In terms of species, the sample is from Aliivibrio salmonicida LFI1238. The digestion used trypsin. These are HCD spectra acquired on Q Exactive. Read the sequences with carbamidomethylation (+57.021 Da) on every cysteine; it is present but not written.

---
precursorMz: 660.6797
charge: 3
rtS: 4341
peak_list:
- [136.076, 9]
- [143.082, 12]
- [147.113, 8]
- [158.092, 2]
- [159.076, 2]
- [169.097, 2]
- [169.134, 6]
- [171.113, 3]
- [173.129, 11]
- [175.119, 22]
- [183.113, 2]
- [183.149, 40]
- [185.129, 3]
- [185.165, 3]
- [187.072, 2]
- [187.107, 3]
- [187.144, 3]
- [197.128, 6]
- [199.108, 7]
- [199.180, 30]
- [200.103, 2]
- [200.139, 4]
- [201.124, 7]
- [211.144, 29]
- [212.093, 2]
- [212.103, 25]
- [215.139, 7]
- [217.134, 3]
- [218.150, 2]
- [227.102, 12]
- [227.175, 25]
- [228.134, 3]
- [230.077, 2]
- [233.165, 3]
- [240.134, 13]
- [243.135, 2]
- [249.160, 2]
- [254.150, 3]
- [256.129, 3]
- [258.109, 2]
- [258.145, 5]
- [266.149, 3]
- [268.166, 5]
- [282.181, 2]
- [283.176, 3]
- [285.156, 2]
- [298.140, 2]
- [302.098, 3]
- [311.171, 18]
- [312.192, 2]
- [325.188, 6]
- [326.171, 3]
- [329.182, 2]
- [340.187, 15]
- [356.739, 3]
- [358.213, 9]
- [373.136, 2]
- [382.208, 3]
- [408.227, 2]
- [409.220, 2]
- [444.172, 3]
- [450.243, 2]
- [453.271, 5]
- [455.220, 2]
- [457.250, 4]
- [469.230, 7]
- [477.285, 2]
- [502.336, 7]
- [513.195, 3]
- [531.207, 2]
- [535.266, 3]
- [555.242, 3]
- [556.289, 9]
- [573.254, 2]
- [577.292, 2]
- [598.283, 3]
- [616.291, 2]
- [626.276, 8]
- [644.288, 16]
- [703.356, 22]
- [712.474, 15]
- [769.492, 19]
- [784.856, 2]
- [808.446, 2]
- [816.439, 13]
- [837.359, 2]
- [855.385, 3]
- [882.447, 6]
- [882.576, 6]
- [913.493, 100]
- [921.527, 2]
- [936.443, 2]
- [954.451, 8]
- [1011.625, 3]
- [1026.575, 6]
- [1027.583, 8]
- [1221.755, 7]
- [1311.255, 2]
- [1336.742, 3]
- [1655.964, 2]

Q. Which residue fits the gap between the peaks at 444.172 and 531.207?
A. gap=87.035; residue=serine (S); residue mass=87.032

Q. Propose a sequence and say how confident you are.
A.
  AAADDSIPNVLPLFFSFR | almost certain, 99%

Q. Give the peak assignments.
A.
b(2)	143.082
y(1)-NH3	158.092
y(1)	175.119
internal-AAD	258.109
internal-ADD	302.098
internal-PNV	311.171
internal-IPN	325.188
internal-PLF	358.213
internal-AADD	373.136
internal-LFF	408.227
y(3)	409.220
b(5)	444.172
y(7)++	457.250
b(6)-H2O	513.195
b(6)	531.207
y(4)	556.289
a(7)	616.291
b(7)-H2O	626.276
b(7)	644.288
y(5)	703.356
y(6)	816.439
b(9)	855.385
y(7)	913.493
b(10)-H2O	936.443
b(10)	954.451
y(8)	1026.575
y(11)	1336.742